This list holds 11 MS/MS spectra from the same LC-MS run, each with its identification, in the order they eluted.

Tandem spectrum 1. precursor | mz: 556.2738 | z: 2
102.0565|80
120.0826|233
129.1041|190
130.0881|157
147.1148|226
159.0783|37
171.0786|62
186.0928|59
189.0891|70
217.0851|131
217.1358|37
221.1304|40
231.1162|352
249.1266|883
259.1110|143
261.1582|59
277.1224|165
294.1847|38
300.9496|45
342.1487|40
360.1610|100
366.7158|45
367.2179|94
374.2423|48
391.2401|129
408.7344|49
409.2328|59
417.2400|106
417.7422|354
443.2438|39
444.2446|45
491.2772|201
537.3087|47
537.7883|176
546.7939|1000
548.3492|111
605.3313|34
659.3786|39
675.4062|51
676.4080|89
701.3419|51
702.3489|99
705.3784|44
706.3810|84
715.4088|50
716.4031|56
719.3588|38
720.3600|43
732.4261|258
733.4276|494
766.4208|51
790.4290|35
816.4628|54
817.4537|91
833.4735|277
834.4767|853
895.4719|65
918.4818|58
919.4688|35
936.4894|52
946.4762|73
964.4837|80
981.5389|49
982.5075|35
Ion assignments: {"y1": 147.1148, "y2": 261.1582, "y3": 374.2423, "y4": 537.3087, "y6": 766.4208, "y7": 895.4719, "b2": 217.0851, "y1-H2O": 129.1041, "y1-NH3": 130.0881, "a2": 189.0891, "immonium E": 102.0565}
Candidate: TDETQYLNK
ID confidence: fairly high, 90%
Error: +12.3 ppm | Explained intensity: 13% | Bonds covered: 6 of 8 | Order taken from the database: T1-D2, T4-Q5
Further peaks fit a co-eluting peptide: EFTGQRPFK/2 at m/z 555.30, with b2 277.1224, y2 294.1847, y3 391.2401, y5 675.4062, b6 719.3588, y6 732.4261, y7 833.4735

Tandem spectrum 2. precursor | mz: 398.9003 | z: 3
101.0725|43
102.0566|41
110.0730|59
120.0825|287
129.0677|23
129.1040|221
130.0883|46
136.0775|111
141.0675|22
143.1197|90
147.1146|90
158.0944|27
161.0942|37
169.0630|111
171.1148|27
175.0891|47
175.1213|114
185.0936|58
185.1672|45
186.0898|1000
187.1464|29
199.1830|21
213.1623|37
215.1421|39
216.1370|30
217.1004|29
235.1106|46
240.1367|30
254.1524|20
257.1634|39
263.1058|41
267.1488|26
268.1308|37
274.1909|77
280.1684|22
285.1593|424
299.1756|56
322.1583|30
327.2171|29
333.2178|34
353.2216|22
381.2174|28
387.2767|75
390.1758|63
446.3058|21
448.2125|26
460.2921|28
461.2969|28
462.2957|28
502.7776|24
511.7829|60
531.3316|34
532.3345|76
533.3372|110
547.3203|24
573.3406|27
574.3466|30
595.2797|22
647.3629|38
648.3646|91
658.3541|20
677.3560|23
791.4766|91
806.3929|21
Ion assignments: {"y1": 147.1146, "y3": 333.2178, "y4": 446.3058, "y7": 791.4766, "y8++": 460.2921, "y10++": 547.3203, "y1-H2O": 129.1040, "y1-NH3": 130.0883, "y4-NH3++": 215.1421, "a2": 161.0942, "immonium F": 120.0825}
Candidate: TSSKPTFISVK
ID confidence: high, 99%
Error: +11.3 ppm | Explained intensity: 20% | Bonds covered: 6 of 10 | Order taken from the database: P5-F7, S9-V10

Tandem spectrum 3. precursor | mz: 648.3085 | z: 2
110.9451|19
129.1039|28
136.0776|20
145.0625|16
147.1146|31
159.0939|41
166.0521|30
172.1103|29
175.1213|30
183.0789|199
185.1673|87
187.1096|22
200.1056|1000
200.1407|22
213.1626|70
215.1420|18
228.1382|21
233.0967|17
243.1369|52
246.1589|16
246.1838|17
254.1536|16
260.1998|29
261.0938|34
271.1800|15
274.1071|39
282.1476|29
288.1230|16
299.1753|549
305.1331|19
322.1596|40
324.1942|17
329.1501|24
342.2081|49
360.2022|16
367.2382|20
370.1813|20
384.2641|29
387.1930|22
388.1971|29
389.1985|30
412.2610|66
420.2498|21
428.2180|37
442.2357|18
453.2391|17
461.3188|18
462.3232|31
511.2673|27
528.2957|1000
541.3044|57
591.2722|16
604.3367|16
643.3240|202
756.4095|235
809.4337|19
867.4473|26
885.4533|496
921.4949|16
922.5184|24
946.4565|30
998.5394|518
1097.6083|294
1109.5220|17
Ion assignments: {"y1": 147.1146, "y2": 246.1838, "y5": 591.2722, "y8": 946.4565, "y9": 1109.5220, "y1-H2O": 129.1039, "a2": 322.1596, "immonium Y": 136.0776, "immonium W": 159.0939}
Candidate: WYNQLDDDVK
ID confidence: fairly high, 90%
Error: +15.0 ppm | Explained intensity: 4% | Bonds covered: 5 of 9 | Order taken from the database: N3-L5
Further peaks fit a co-eluting peptide: AQVIEIDPANAR/2 at m/z 648.86, with y1 175.1213, b2 200.1056, y2 246.1589, b3 299.1753, y3 360.2022, b4 412.2610, y5 528.2957, b5 541.3044, y6 643.3240, y7 756.4095, y8 885.4533, y9 998.5394, y10 1097.6083

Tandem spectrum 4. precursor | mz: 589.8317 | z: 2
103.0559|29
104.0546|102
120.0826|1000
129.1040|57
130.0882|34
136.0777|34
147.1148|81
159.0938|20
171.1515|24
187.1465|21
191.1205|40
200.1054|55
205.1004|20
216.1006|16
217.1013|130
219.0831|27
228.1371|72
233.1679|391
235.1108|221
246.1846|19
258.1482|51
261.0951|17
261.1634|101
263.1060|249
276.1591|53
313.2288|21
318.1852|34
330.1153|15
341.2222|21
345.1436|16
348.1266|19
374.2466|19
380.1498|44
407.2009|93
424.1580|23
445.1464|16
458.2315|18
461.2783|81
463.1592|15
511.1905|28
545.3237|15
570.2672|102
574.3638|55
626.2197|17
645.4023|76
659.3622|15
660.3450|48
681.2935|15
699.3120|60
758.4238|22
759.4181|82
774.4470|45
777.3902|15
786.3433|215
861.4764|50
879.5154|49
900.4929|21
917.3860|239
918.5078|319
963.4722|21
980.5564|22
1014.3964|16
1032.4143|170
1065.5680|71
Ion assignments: {"y1": 147.1148, "y2": 246.1846, "y3": 374.2466, "y4": 461.2783, "y5": 574.3638, "y6": 645.4023, "y7": 774.4470, "y8": 861.4764, "y9": 918.5078, "y10": 1065.5680, "b2": 261.1634, "b3": 318.1852, "y1-H2O": 129.1040, "y1-NH3": 130.0882, "y9-H2O": 900.4929, "a2": 233.1679, "int FG": 205.1004, "int SQ": 216.1006, "int QV": 228.1371, "int GSEA": 345.1436, "immonium F": 120.0826}
Candidate: LFGSEALSQVK
ID confidence: high, 99%
Error: +12.3 ppm | Explained intensity: 51% | Bonds covered: 10 of 10 | Order taken from the database: none
Further peaks fit a co-eluting peptide: FDMSEYMEK/2 at m/z 590.25, with b2 263.1060, y2 276.1591, y3 407.2009, y4 570.2672, y5 699.3120, y6 786.3433, y7 917.3860, y8 1032.4143

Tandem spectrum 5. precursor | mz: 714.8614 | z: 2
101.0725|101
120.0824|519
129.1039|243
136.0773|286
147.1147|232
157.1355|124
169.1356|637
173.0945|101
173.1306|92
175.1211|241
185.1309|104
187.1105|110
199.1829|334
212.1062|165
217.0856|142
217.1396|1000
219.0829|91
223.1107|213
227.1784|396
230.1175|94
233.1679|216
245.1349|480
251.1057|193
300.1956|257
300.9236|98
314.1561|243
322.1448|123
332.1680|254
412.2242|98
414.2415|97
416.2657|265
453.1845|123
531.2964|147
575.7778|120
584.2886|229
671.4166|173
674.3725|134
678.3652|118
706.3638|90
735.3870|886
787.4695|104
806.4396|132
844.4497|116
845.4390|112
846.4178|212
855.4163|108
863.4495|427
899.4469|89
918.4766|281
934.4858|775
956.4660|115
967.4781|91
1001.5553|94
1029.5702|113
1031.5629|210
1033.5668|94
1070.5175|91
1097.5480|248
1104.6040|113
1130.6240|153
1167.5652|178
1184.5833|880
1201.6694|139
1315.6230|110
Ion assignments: {"y1": 175.1211, "y3": 416.2657, "y4": 531.2964, "y5": 678.3652, "y6": 735.3870, "y7": 863.4495, "y8": 934.4858, "y9": 1097.5480, "y10": 1184.5833, "y11": 1315.6230, "b2": 245.1349, "b3": 332.1680, "y7-H2O": 845.4390, "y7-NH3": 846.4178, "y10-NH3": 1167.5652, "b3-H2O": 314.1561, "a2": 217.1396, "int MS": 219.0829, "int SY-CO": 223.1107, "int SY": 251.1057, "int SYA": 322.1448, "int MSYA": 453.1845, "immonium Q": 101.0725, "immonium F": 120.0824, "immonium Y": 136.0773}
Candidate: IMSYAQGFDQLR
ID confidence: high, 99%
Error: +15.0 ppm | Explained intensity: 57% | Bonds covered: 10 of 11 | Order taken from the database: Q10-L11

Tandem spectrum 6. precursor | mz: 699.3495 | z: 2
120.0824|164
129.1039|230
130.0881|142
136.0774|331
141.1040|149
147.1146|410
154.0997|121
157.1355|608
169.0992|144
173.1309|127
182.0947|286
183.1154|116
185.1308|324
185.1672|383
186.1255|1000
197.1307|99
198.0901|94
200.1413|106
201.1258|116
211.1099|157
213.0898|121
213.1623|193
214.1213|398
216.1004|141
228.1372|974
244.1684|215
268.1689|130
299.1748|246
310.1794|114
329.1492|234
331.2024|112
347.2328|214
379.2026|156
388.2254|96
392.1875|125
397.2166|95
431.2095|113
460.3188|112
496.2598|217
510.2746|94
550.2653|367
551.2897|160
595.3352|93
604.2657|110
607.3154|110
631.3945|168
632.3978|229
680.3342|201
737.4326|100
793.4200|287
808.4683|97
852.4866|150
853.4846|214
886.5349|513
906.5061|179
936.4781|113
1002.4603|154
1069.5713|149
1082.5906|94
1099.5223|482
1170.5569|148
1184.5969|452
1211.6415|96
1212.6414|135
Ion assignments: {"y1": 147.1146, "y2": 310.1794, "y3": 496.2598, "y4": 595.3352, "y7": 1002.4603, "y8": 1099.5223, "y8++": 550.2653, "y9": 1170.5569, "b2": 228.1372, "b3": 299.1748, "y1-H2O": 129.1039, "y1-NH3": 130.0881, "b2-NH3": 211.1099, "b4-NH3": 379.2026, "a2": 200.1413, "int YEV": 392.1875, "int PDYEV": 604.2657, "immonium Y": 136.0774}
Candidate: LNAPDYEVWYK
ID confidence: high, 99%
Error: +13.0 ppm | Explained intensity: 33% | Bonds covered: 7 of 10 | From protein: N-acetyl-gamma-glutamyl-phosphate reductase (argC, A0ABM9V590) | Species: Leuconostoc gasicomitatum | Order taken from the database: L1-N2, D5-E7
Further peaks fit a co-eluting peptide: NVDYLIEYGSPK/2 at m/z 699.36, with b2 214.1213, y2 244.1684, b3 329.1492, y3 331.2024, y4 388.2254, y5 551.2897, y6 680.3342, y7 793.4200, y8 906.5061, y9 1069.5713, y10 1184.5969

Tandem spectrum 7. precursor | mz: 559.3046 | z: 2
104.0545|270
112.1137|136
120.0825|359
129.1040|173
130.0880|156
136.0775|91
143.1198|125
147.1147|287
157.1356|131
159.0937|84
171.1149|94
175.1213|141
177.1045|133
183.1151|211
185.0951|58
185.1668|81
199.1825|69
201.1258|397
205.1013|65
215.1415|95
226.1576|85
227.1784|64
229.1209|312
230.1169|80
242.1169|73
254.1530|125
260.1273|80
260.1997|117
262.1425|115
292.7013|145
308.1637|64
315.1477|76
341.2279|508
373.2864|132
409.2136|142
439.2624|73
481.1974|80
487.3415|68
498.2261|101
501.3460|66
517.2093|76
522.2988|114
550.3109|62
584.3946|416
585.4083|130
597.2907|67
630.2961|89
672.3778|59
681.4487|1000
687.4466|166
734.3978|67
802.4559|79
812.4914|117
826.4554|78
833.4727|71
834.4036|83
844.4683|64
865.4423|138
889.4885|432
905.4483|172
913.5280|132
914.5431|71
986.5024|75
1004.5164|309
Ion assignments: {"y1": 147.1147, "y2": 260.1997, "y3": 373.2864, "y4": 501.3460, "y6": 802.4559, "y7": 889.4885, "y8": 1004.5164, "b2": 229.1209, "y1-H2O": 129.1040, "y1-NH3": 130.0880, "y8-H2O": 986.5024, "a2": 201.1258, "int SDWQ": 517.2093, "immonium W": 159.0937}
Candidate: LDSDWQLLK
ID confidence: high, 99%
Error: +11.7 ppm | Explained intensity: 28% | Bonds covered: 7 of 8 | Order taken from the database: D4-W5
Further peaks fit a co-eluting peptide: QTLLFSATMPPAIKR/3 at m/z 558.66, with y1 175.1213, b2 230.1169, y4 487.3415, y5 584.3946, y6 681.4487, y7 812.4914

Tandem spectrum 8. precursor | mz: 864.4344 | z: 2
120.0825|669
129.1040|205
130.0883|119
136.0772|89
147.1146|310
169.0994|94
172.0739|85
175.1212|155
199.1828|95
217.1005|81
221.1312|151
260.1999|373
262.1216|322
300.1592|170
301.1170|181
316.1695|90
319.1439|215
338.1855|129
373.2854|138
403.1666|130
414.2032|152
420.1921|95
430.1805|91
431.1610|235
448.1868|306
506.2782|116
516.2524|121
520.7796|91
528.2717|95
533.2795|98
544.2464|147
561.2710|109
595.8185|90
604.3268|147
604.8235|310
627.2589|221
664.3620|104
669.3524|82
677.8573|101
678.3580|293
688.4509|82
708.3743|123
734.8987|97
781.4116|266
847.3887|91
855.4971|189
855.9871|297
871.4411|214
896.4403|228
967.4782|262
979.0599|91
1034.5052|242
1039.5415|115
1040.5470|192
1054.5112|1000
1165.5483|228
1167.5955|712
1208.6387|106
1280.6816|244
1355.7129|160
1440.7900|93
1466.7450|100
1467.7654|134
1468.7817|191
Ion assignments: {"y1": 175.1212, "y2": 338.1855, "y6": 781.4116, "y7": 896.4403, "y8": 967.4782, "y9": 1054.5112, "y10": 1167.5955, "y11": 1280.6816, "y13": 1466.7450, "b2": 262.1216, "b3": 319.1439, "b4": 448.1868, "b5": 561.2710, "b4-H2O": 430.1805, "b4-NH3": 431.1610, "b5-NH3": 544.2464, "a4": 420.1921, "a5": 533.2795, "int NG": 172.0739, "int GEI": 300.1592, "int NGE": 301.1170, "int NGEI": 414.2032, "immonium F": 120.0825, "immonium Y": 136.0772}
Candidate: FNGEIISADAMQIYR
ID confidence: high, 99%
Error: +11.2 ppm | Explained intensity: 49% | Bonds covered: 10 of 14 | Order taken from the database: F1-N2, A10-I13
Further peaks fit a co-eluting peptide: QWGRPATELPAFIIK/2 at m/z 864.00, with y1 147.1146, y2 260.1999, y3 373.2854, b4 528.2717, y6 688.4509, b9 1039.5415

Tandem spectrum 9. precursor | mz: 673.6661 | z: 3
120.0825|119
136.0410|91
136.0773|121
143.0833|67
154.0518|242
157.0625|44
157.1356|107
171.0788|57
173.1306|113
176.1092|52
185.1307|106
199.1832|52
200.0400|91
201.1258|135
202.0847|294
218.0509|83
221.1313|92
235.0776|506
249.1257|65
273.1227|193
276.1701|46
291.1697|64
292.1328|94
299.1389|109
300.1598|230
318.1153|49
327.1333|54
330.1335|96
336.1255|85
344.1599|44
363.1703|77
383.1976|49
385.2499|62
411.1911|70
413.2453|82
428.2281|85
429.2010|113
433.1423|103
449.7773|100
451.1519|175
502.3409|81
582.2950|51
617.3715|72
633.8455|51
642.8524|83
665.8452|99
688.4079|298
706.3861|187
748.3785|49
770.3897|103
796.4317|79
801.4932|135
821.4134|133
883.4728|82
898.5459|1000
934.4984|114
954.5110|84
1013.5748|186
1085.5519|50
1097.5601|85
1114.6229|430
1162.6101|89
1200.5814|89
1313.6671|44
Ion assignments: {"y3": 291.1697, "y4": 428.2281, "y7": 770.3897, "y8": 883.4728, "y9": 954.5110, "y10": 1085.5519, "y11": 1200.5814, "y12": 1313.6671, "b2": 202.0847, "b3": 273.1227, "b4": 344.1599, "y14-NH3++": 748.3785, "b4-NH3": 327.1333, "immonium Y": 136.0773}
Candidate: SNAAYQALDMAINDIHSGK
ID confidence: high, 99%
Error: +11.7 ppm | Explained intensity: 17% | Bonds covered: 11 of 18 | Order taken from the database: S1-N2, Y5-A7, N13-I15, S17-K19
Further peaks fit a co-eluting peptide: IADLIDPEVFSK/2 at m/z 673.87, with b2 185.1307, b3 300.1598, b4 413.2453, y6 706.3861, y7 821.4134, y8 934.4984, y10 1162.6101

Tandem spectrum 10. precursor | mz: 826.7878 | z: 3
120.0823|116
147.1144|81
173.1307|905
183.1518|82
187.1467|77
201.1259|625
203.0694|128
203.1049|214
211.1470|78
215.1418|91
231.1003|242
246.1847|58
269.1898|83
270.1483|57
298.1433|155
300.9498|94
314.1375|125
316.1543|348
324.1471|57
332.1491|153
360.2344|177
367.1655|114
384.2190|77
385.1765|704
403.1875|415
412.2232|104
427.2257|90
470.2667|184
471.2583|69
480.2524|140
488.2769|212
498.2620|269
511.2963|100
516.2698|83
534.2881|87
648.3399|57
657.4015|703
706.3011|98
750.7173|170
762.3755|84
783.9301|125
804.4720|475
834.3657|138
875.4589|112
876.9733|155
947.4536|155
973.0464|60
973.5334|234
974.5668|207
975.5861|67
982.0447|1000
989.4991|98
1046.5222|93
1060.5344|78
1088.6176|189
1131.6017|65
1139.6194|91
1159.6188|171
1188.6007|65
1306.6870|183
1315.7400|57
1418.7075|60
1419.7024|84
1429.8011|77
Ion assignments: {"y1": 147.1144, "y2": 246.1847, "y6": 657.4015, "y7": 804.4720, "y10": 1088.6176, "y12": 1315.7400, "y13": 1429.8011, "y14++": 783.9301, "y15++": 876.9733, "y17++": 982.0447, "y20++": 1139.6194, "b2": 201.1259, "b3": 316.1543, "b4": 403.1875, "b5": 516.2698, "y17-H2O++": 973.0464, "y17-NH3++": 973.5334, "b3-H2O": 298.1433, "b4-H2O": 385.1765, "b5-H2O": 498.2620, "a2": 173.1307, "a5": 488.2769, "int IP-CO": 183.1518, "int DS": 203.0694, "int IP": 211.1470, "int WH": 324.1471, "int PSIN": 412.2232, "int PSINV": 511.2963, "int PIWH": 534.2881, "int PIWHNN": 762.3755, "immonium F": 120.0823}
Candidate: SLDSIPIWHNNLNGIFPSINVK
ID confidence: high, 99%
Error: +14.1 ppm | Explained intensity: 67% | Bonds covered: 13 of 21 | From protein: Sugar-binding domain-containing protein (KII88_05225, A0AB35FZ24) | Species: Leuconostoc gelidum | Order taken from the database: S1-L2, P6-I7, N11-L12, N13-I15, P17-N20

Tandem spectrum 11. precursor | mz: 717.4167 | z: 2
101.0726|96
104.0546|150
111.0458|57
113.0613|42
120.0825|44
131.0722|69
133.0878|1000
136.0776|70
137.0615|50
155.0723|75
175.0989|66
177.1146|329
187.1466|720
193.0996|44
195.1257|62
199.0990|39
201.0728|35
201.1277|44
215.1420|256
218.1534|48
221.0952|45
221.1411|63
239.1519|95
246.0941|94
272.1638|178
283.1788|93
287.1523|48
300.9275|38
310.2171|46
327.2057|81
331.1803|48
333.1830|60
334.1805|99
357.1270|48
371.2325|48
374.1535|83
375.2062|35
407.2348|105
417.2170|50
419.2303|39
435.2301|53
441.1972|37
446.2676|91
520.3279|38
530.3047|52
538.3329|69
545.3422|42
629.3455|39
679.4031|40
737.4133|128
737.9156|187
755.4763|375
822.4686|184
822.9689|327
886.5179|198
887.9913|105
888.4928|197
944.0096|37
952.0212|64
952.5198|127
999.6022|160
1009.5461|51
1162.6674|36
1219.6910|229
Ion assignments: {"y2": 218.1534, "y3": 333.1830, "y4": 446.2676, "y5": 545.3422, "y7": 755.4763, "y8": 886.5179, "y9": 999.6022, "y10": 1162.6674, "y11": 1219.6910, "b2": 215.1420, "b3": 272.1638, "b4": 435.2301, "y2-NH3": 201.1277, "b4-H2O": 417.2170, "b5-H2O": 530.3047, "a2": 187.1466, "a4": 407.2348, "int PLV": 310.2171, "int LGY": 334.1805, "int PLVLD": 538.3329, "immonium M": 104.0546, "immonium Y": 136.0776}
Candidate: TLGYLMPLVLDAK
ID confidence: high, 99%
Error: +13.2 ppm | Explained intensity: 41% | Bonds covered: 9 of 12 | Order taken from the database: T1-L2, P7-L8, A12-K13

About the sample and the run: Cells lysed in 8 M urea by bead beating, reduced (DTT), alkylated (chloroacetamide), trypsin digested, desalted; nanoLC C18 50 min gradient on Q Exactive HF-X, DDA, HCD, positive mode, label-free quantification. Conditions of this sample: material: bacterial cells; medium: meat simulation medium; time: exponential growth phase. Cleavage enzyme: trypsin. Spectra were recorded on Q Exactive HF-X using HCD fragmentation.